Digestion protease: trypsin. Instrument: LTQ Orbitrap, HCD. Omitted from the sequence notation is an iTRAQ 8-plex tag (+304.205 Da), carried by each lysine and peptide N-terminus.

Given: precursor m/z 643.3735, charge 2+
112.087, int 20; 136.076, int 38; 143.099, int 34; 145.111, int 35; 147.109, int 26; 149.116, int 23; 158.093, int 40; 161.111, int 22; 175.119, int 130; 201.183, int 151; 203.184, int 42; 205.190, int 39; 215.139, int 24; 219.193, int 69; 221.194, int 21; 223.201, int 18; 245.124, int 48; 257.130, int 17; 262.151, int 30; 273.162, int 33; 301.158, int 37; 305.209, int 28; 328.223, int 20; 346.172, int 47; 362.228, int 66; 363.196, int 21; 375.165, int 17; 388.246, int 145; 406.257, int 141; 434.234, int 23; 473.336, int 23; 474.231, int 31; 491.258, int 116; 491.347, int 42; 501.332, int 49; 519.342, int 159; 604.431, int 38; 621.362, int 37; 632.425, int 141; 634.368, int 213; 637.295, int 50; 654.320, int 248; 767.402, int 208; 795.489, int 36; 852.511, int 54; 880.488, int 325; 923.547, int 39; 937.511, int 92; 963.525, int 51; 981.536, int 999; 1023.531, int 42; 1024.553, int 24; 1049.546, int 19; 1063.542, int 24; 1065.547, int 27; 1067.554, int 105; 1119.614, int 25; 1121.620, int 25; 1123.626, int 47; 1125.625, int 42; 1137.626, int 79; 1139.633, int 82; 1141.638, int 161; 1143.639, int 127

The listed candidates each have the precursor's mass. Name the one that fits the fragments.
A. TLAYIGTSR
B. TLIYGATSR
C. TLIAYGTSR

B, TLIYGATSR. Matches (b and y ions) = 8 for A, 14 for B and 10 for C.

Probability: 99%
Peak annotations:
| m/z | ion |
|---|---|
| 175.119 | y1 |
| 262.151 | y2 |
| 363.196 | y3 |
| 434.234 | y4 |
| 491.258 | y5 |
| 654.320 | y6 |
| 767.402 | y7 |
| 880.488 | y8 |
| 406.257 | b1 |
| 519.342 | b2 |
| 632.425 | b3 |
| 795.489 | b4 |
| 852.511 | b5 |
| 923.547 | b6 |
| 158.093 | y1-NH3 |
| 245.124 | y2-NH3 |
| 346.172 | y3-NH3 |
| 474.231 | y5-NH3 |
| 637.295 | y6-NH3 |
| 501.332 | b2-H2O |
| 491.347 | a2 |
| 604.431 | a3 |
| 634.368 | precursor-H2O++ |
| 112.087 | immonium R-NH3 |
| 136.076 | immonium Y |
| 305.209 | tag ion |